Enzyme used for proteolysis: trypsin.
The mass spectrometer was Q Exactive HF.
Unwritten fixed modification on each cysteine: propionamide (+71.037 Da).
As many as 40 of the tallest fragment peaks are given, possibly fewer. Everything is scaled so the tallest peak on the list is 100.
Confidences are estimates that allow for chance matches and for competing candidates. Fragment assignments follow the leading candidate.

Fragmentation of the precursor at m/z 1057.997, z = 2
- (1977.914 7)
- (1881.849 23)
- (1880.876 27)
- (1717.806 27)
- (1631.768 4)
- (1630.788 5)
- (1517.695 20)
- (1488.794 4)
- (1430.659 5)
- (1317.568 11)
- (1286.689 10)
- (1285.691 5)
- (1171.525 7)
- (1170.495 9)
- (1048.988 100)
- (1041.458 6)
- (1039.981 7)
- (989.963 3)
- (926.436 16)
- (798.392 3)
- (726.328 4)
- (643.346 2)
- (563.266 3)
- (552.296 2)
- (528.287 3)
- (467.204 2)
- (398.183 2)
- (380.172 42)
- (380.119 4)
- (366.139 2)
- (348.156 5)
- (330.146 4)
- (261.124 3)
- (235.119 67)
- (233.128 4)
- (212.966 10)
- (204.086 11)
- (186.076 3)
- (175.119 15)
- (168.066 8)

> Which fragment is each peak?
175.119 y1, 233.128 internal PY-CO, 235.119 b2, 261.124 internal PY, 330.146 internal PYS-H2O, 348.156 internal PYS, 380.172 b3-H2O, 398.183 b3, 467.204 b4-H2O, 563.266 y4, 726.328 y5, 926.436 y7, 1041.458 y8, 1048.988 p-H2O^2, 1170.495 y9, 1171.525 b10-H2O, 1317.568 y10, 1430.659 y11, 1517.695 y12, 1630.788 y13, 1717.806 y14, 1880.876 y15, 1977.914 y16

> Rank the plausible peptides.
* HPYSISLFEDTVYWSDR 0.99

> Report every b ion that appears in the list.
b2 and b3.

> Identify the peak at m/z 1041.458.
m/z 1041.458 is y8: the last 8 residues (DTVYWSDR), charge 1+.

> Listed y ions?
y1, y4, y5, y7, y8, y9, y10, y11, y12, y13, y14, y15 and y16.

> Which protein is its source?
Low-density lipoprotein receptor-related protein 2 (LRP2, F1N6H1), residues 1644 to 1660.